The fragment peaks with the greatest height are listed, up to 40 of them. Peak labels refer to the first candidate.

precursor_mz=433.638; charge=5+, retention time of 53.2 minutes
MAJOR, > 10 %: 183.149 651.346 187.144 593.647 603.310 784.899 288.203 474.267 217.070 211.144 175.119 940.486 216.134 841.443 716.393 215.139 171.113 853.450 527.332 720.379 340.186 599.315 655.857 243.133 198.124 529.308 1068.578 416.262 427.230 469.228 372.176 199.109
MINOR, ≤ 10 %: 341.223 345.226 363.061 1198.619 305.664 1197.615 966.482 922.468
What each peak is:
  171.113 b2
  175.119 y1
  183.149 int PL-CO
  198.124 int SK-H2O
  211.144 int PL
  215.139 int LE-CO
  216.134 int SK
  243.133 int LE
  288.203 y2
  340.186 int PLE
  372.176 int LEE
  427.230 y7 2+
  469.228 int PLEE
  474.267 y4
  593.647 y15 3+
  599.315 y10 2+
  603.310 y5
  655.857 y11 2+
  716.393 y6
  720.379 y12 2+
  784.899 y13 2+
  841.443 y14 2+
  853.450 y7
  922.468 y8-H2O
  940.486 y8
  1068.578 y9
  1197.615 y10
  1198.619 y10 isotope
Ranked matches:
1. GLSKPLEELEKSHLEGELR | 99%
Modifications: none | Formula: C94H158N26O32 | Theoretical neutral mass: 2163.1535 Da | Bonds covered: 15 of 18 | From protein: Nuclear receptor corepressor 2 (Ncor2, Q9WU42) | Location: 2024-2042 | Neutral mass: 2163.154 Da | Residues the ladder does not order: G1-L2, S3-K4, G16-E17

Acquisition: The biological material was derived from Mus musculus. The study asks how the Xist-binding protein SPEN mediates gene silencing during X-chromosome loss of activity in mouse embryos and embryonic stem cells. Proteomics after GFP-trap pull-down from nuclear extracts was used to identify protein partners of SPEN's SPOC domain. Experimental condition: material: nuclear extract; extract: GFP-trap immunoprecipitate. Proteins were proteolysed with trypsin. Measured on Q Exactive HF-X (HCD).